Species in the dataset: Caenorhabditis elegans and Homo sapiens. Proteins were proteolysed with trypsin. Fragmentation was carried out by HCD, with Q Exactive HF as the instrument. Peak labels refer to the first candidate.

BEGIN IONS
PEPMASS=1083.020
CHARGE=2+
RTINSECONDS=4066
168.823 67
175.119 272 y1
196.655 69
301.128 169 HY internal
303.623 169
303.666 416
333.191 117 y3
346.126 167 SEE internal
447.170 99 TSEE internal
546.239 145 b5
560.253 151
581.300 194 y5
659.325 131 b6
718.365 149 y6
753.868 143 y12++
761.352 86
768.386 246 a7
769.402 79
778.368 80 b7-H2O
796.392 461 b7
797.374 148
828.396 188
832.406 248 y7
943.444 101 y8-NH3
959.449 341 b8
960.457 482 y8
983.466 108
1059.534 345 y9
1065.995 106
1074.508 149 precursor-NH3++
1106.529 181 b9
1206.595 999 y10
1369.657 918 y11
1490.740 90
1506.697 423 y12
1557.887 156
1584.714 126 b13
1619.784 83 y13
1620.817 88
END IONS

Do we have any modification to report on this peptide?
Modifications to report: none.

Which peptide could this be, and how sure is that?
VTSEELHYFVQNHFTSAR
Probability: 0.99